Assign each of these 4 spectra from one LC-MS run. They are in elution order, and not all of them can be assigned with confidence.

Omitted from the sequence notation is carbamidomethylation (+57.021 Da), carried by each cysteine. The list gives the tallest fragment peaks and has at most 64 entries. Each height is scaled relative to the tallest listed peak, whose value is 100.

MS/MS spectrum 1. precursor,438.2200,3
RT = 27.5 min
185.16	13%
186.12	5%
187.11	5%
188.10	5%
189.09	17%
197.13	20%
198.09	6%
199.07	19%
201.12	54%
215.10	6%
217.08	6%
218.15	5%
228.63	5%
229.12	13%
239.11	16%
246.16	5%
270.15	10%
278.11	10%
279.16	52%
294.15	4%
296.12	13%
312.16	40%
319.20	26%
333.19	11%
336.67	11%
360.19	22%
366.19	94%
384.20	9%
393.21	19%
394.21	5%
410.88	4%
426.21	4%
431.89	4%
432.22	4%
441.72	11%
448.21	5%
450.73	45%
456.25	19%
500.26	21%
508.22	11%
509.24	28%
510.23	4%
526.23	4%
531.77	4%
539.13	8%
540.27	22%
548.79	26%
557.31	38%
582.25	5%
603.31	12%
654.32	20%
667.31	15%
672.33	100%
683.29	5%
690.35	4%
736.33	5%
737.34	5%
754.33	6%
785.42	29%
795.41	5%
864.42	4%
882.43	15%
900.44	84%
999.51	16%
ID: QSPVDIDTHTAK selected as M+1 70%; Q(deam)SPVDIDTHTAK 20%
Measured neutral mass: 1311.638 Da (M+1 peak)
Interpreted peaks for the leading candidate:
185.16	13% [n/a]
186.12	5% [n/a]
187.11	5% [VD-28 internal]
188.10	5% [a2]
189.09	17% [DT-28 internal]
197.13	20% [PV internal]
198.09	6% [b2-18]
199.07	19% [b2-17]
201.12	54% [y2-17]
215.10	6% [VD internal]
217.08	6% [DT internal]
218.15	5% [y2]
228.63	5% [y4^2]
229.12	13% [DI internal]
239.11	16% [TH internal]
246.16	5% [n/a]
270.15	10% [y5-18^2]
278.11	10% [n/a]
279.16	52% [y5^2]
294.15	4% [n/a]
296.12	13% [b3-17]
312.16	40% [PVD internal]
319.20	26% [y3]
333.19	11% [n/a]
336.67	11% [y6^2]
360.19	22% [n/a]
366.19	94% [y10^3]
384.20	9% [y7-18^2]
393.21	19% [y7^2]
394.21	5% [b4-18]
410.88	4% [n/a]
426.21	4% [n/a]
431.89	4% [precursor-18^3]
432.22	4% [precursor-18^3+i]
441.72	11% [y8-18^2]
448.21	5% [n/a]
450.73	45% [y8^2]
456.25	19% [n/a]
500.26	21% [y9^2]
508.22	11% [n/a]
509.24	28% [b5-18]
510.23	4% [n/a]
526.23	4% [n/a]
531.77	4% [n/a]
539.13	8% [n/a]
540.27	22% [y5-17]
548.79	26% [y10^2]
557.31	38% [y5]
582.25	5% [n/a]
603.31	12% [n/a]
654.32	20% [y6-18]
667.31	15% [n/a]
672.33	100% [y6]
683.29	5% [n/a]
690.35	4% [n/a]
736.33	5% [n/a]
737.34	5% [b7-18]
754.33	6% [n/a]
785.42	29% [y7]
795.41	5% [n/a]
864.42	4% [n/a]
882.43	15% [y8-18]
900.44	84% [y8]
999.51	16% [y9]

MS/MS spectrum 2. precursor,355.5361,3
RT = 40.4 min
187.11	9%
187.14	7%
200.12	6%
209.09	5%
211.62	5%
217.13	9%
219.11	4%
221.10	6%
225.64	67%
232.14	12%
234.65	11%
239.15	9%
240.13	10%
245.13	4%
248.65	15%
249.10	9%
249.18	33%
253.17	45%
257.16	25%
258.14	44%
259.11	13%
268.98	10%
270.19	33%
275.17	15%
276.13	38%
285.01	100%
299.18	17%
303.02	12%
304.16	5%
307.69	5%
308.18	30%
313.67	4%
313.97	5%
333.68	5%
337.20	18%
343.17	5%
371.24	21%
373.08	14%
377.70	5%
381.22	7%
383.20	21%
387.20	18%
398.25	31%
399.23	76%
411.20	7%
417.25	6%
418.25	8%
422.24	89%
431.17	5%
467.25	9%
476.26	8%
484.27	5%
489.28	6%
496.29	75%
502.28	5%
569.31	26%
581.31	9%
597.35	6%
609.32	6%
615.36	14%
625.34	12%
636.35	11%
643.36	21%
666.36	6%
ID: LRQ(deam)PFFQK 99%
Monoisotopic mass: 1063.5815 Da | Intensity explained: 55% | Backbone bonds with an ion: 6 of 7 | Measured neutral mass: 1063.586 Da
Interpreted peaks:
187.11	9% [n/a]
187.14	7% [n/a]
200.12	6% [b3^2]
209.09	5% [n/a]
211.62	5% [y3^2]
217.13	9% [PF-28 internal]
219.11	4% [n/a]
221.10	6% [n/a]
225.64	67% [n/a]
232.14	12% [n/a]
234.65	11% [n/a]
239.15	9% [n/a]
240.13	10% [b4-17^2]
245.13	4% [PF internal]
248.65	15% [b4^2]
249.10	9% [n/a]
249.18	33% [n/a]
253.17	45% [b2-17]
257.16	25% [y2-18]
258.14	44% [y2-17]
259.11	13% [n/a]
268.98	10% [n/a]
270.19	33% [b2]
275.17	15% [y2]
276.13	38% [FQ internal]
285.01	100% [n/a]
299.18	17% [n/a]
303.02	12% [n/a]
304.16	5% [n/a]
307.69	5% [n/a]
308.18	30% [n/a]
313.67	4% [b5-17^2]
313.97	5% [n/a]
333.68	5% [y5^2]
337.20	18% [n/a]
343.17	5% [n/a]
371.24	21% [a3]
373.08	14% [n/a]
377.70	5% [n/a]
381.22	7% [b3-18]
383.20	21% [RQ(deam)P internal]
387.20	18% [b6-17^2]
398.25	31% [n/a]
399.23	76% [b3]
411.20	7% [n/a]
417.25	6% [n/a]
418.25	8% [n/a]
422.24	89% [y3]
431.17	5% [n/a]
467.25	9% [n/a]
476.26	8% [y7^2]
484.27	5% [n/a]
489.28	6% [n/a]
496.29	75% [b4]
502.28	5% [n/a]
569.31	26% [y4]
581.31	9% [n/a]
597.35	6% [n/a]
609.32	6% [n/a]
615.36	14% [a5]
625.34	12% [b5-18]
636.35	11% [n/a]
643.36	21% [b5]
666.36	6% [y5]

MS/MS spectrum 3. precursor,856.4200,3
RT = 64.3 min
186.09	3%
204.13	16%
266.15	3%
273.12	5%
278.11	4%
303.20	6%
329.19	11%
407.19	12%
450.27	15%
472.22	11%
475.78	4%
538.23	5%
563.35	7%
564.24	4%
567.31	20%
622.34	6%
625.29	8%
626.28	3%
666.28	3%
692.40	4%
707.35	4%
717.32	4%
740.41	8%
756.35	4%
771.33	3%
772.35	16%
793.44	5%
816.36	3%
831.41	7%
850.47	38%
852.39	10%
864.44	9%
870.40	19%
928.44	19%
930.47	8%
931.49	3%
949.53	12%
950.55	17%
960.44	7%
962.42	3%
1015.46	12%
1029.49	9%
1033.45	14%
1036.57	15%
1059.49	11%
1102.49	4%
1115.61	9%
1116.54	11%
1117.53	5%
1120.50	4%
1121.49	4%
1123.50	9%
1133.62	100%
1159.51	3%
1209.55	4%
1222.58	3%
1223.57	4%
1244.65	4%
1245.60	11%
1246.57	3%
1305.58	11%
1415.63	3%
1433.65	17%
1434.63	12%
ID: YGGPPPDSVYSGQQPSVGTEIFVGK selected as M+1 85%; none of these 15%
Monoisotopic mass: 2565.2387 Da | Intensity explained: 63% | Backbone bonds with an ion: 17 of 24 | Measured neutral mass: 2566.238 Da (M+1 peak)
Interpreted peaks:
186.09	3% [GQ internal]
204.13	16% [y2]
266.15	3% [n/a]
273.12	5% [SGQ internal]
278.11	4% [b3]
303.20	6% [y3]
329.19	11% [n/a]
407.19	12% [PPPD internal]
450.27	15% [y4]
472.22	11% [b5]
475.78	4% [n/a]
538.23	5% [n/a]
563.35	7% [y5]
564.24	4% [n/a]
567.31	20% [y11^2]
622.34	6% [y12-18^2]
625.29	8% [n/a]
626.28	3% [n/a]
666.28	3% [b7-18]
692.40	4% [y6]
707.35	4% [n/a]
717.32	4% [n/a]
740.41	8% [n/a]
756.35	4% [n/a]
771.33	3% [b8]
772.35	16% [n/a]
793.44	5% [y7]
816.36	3% [n/a]
831.41	7% [n/a]
850.47	38% [y8]
852.39	10% [b9-18]
864.44	9% [n/a]
870.40	19% [b9]
928.44	19% [n/a]
930.47	8% [n/a]
931.49	3% [n/a]
949.53	12% [y9]
950.55	17% [n/a]
960.44	7% [n/a]
962.42	3% [n/a]
1015.46	12% [b10-18]
1029.49	9% [n/a]
1033.45	14% [b10]
1036.57	15% [y10]
1059.49	11% [n/a]
1102.49	4% [b11-18]
1115.61	9% [y11-18]
1116.54	11% [n/a]
1117.53	5% [n/a]
1120.50	4% [b11]
1121.49	4% [n/a]
1123.50	9% [n/a]
1133.62	100% [y11]
1159.51	3% [b12-18]
1209.55	4% [n/a]
1222.58	3% [n/a]
1223.57	4% [n/a]
1244.65	4% [y12-17]
1245.60	11% [n/a]
1246.57	3% [n/a]
1305.58	11% [b13]
1415.63	3% [b14-18]
1433.65	17% [b14]
1434.63	12% [n/a]

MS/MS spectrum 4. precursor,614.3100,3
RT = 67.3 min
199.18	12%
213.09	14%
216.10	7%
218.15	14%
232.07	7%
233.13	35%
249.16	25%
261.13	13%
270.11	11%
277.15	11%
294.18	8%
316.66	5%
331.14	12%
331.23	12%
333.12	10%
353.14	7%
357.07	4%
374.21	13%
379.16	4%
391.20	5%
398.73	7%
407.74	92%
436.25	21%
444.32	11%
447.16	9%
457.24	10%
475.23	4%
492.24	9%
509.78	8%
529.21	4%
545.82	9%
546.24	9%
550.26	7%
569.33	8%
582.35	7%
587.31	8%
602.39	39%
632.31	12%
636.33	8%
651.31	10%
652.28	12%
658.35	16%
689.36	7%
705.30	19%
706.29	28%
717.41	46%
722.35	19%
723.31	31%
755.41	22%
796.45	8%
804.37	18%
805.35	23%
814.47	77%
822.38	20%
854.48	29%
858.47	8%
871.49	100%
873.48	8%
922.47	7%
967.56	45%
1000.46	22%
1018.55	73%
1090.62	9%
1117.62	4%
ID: LYNTCAVFGPDGTLLAK selected as M+1 90%
Monoisotopic mass: 1838.9237 Da | Intensity explained: 66% | Backbone bonds with an ion: 12 of 16 | Measured neutral mass: 1839.908 Da (M+1 peak)
Interpreted peaks:
199.18	12% [n/a]
213.09	14% [PD internal]
216.10	7% [NT internal]
218.15	14% [y2]
232.07	7% [CA internal]
233.13	35% [n/a]
249.16	25% [a2]
261.13	13% [n/a]
270.11	11% [GPD internal]
277.15	11% [b2]
294.18	8% [n/a]
316.66	5% [n/a]
331.14	12% [CAV internal]
331.23	12% [y3]
333.12	10% [TCA internal]
353.14	7% [n/a]
357.07	4% [n/a]
374.21	13% [n/a]
379.16	4% [YNT internal]
391.20	5% [b3]
398.73	7% [y8-18^2]
407.74	92% [y8^2]
436.25	21% [y9^2]
444.32	11% [y4]
447.16	9% [NTCA internal]
457.24	10% [n/a]
475.23	4% [n/a]
492.24	9% [b4]
509.78	8% [y10^2]
529.21	4% [n/a]
545.82	9% [n/a]
546.24	9% [n/a]
550.26	7% [n/a]
569.33	8% [n/a]
582.35	7% [n/a]
587.31	8% [n/a]
602.39	39% [y6]
632.31	12% [n/a]
636.33	8% [n/a]
651.31	10% [n/a]
652.28	12% [n/a]
658.35	16% [n/a]
689.36	7% [n/a]
705.30	19% [b6-18]
706.29	28% [b6-17]
717.41	46% [y7]
722.35	19% [n/a]
723.31	31% [b6]
755.41	22% [n/a]
796.45	8% [y8-18]
804.37	18% [b7-18]
805.35	23% [b7-17]
814.47	77% [y8]
822.38	20% [b7]
854.48	29% [n/a]
858.47	8% [n/a]
871.49	100% [y9]
873.48	8% [n/a]
922.47	7% [n/a]
967.56	45% [n/a]
1000.46	22% [n/a]
1018.55	73% [y10]
1090.62	9% [n/a]
1117.62	4% [y11]

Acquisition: Taxonomy: Homo sapiens. The sample: material: exosomes (extracellular vesicles) from AML blasts; clinical group: acute myeloid leukemia; method: LC-MS/MS, Q Exactive. Protein digestion was performed with trypsin. Frag. method: HCD.